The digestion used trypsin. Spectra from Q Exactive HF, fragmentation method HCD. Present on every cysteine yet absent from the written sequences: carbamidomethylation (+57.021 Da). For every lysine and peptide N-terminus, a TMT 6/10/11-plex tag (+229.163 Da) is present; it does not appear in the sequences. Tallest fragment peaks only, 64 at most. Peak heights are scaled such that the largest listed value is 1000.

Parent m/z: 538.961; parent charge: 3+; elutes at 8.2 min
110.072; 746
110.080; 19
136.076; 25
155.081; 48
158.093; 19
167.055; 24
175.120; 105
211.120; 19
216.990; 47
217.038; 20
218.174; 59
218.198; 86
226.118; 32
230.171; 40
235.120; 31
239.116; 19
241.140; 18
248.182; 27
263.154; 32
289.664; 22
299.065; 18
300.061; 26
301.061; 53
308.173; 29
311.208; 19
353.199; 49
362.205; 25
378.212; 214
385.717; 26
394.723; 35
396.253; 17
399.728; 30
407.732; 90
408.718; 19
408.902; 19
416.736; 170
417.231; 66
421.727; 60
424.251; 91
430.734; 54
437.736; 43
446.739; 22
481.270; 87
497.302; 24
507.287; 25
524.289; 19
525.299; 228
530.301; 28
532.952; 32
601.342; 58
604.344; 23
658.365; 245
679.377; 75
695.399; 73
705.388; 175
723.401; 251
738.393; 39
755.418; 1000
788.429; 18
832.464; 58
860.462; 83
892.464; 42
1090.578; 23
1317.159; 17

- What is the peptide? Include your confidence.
  GHTPTHPGALNQR [0.99]

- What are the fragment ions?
  175.120 [y1 +R], 530.301 [y4 +LNQ], 601.342 [y5 +A], 658.365 [y6 +G], 755.418 [y7 +P], 378.212 [y7^2], 446.739 [y8^2 +H], 1090.578 [y10 +PT], 424.251 [b2 +GH], 525.299 [b3 +T], 263.154 [b3^2], 723.401 [b5 +PT], 362.205 [b5^2], 860.462 [b6 +H], 430.734 [b6^2], 158.093 [y1-17], 738.393 [y7-17], 507.287 [b3-18], 604.344 [b4-18], 705.388 [b5-18], 353.199 [b5-18^2], 421.727 [b6-18^2], 396.253 [a2], 497.302 [a3], 832.464 [a6], 155.081 [int PG], 211.120 [int HT-28], 226.118 [int PGA], 235.120 [int HP], 239.116 [int HT], 110.072 [imm. H], 230.171 [cleaved tag]

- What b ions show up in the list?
  b2, b3, b5 and b6.

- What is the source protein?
  Heparan sulfate proteoglycan 2 (Hspg2, F1LTJ5), residues 664 to 676.